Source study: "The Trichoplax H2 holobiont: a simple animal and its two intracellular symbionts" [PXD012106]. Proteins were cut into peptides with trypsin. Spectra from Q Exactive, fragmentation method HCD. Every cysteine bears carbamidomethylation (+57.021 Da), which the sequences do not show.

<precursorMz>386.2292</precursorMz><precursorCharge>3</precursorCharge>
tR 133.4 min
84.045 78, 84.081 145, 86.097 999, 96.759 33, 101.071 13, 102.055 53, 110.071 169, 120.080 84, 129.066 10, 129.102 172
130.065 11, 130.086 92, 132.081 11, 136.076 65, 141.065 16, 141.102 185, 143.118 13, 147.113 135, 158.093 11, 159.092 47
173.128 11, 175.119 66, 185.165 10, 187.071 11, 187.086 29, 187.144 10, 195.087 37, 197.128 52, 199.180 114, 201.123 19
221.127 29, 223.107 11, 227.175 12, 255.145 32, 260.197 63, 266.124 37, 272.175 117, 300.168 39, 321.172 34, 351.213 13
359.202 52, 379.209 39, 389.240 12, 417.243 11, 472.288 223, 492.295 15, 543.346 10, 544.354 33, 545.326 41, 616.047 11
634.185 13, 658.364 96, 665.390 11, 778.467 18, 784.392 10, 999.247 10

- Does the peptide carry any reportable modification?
  No, none.

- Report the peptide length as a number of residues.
  A total of 10 residues.

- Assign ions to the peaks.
  84.045 Imm-E-H2O; 84.081 Imm-K-NH3; 86.097 Imm-L/I; 101.071 internal-AG-CO; 102.055 Imm-E; 110.071 Imm-H; 129.066 internal-AG; 129.102 y1-H2O+; 130.086 y1-NH3+; 136.076 Imm-Y; 147.113 y1+; 195.087 internal-GH; 199.180 internal-LI-CO; 227.175 internal-LI; 260.197 y2+; 266.124 internal-AGH; 351.213 a4+; 379.209 b4+; 389.240 y3+; 492.295 b5+; 665.390 y5+; 778.467 y6+

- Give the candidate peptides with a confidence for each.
  1. IAGHLIYELK - 99%